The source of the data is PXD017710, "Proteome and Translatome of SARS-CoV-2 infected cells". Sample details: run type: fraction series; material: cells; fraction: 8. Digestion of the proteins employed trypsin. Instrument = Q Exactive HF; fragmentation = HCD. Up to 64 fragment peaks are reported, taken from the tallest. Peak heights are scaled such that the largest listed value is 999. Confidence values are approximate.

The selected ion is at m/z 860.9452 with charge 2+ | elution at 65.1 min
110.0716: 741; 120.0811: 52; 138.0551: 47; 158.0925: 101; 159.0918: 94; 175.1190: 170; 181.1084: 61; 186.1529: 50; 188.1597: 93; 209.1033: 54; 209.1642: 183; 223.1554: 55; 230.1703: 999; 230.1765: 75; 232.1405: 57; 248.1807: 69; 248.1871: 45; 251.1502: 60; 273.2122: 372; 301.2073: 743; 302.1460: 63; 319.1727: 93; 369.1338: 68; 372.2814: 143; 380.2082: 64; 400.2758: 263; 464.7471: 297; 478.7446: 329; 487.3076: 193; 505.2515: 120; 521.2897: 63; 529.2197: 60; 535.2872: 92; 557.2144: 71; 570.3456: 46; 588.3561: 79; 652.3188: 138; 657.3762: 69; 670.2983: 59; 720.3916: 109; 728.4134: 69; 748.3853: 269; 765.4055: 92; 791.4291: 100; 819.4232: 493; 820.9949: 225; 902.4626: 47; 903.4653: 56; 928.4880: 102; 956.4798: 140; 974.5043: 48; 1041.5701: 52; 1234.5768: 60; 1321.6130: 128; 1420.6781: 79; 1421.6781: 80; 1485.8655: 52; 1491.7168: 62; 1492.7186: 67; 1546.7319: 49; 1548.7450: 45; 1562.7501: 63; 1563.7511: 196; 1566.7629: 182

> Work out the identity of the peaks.
175.12 = y1 +R | 232.14 = y2 +G | 319.17 = y3 +S | 505.25 = y4 +W | 652.32 = y5 +F | 765.41 = y6 +L | 902.46 = y7 +H | 1234.58 = y10 +TC[+57.0215]A | 1321.61 = y11 +S | 1420.68 = y12 +V | 301.21 = b1 +[+229.1629]-A | 400.28 = b2 +V | 487.31 = b3 +S | 588.36 = b4 +T | 748.39 = b5 +C[+57.0215] | 819.42 = b6 +A | 956.48 = b7 +H | 478.74 = b7^2 | 535.29 = b8^2 +L | 158.09 = y1-NH3 | 302.15 = y3-NH3 | 570.35 = b4-H2O | 273.21 = a1 | 372.28 = a2 | 720.39 = a5 | 791.43 = a6 | 928.49 = a7 | 181.11 = int(AH-CO) | 209.10 = int(AH) | 223.16 = int(HL-CO) | 251.15 = int(HL) | 369.13 = int(C[+57.0215]AH) | 110.07 = H immonium | 120.08 = F immonium | 159.09 = W immonium | 230.17 = cleaved tag | 1421.68 = y12 iso1

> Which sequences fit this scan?
[+229.1629]-AVSTC[+57.0215]AHLFWSGR
Est. probability: 0.99
Also possible: none in contention

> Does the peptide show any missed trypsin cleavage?
It has none.

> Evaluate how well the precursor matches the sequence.
That is an error of +2.4 ppm, since the calculated m/z is 860.9432.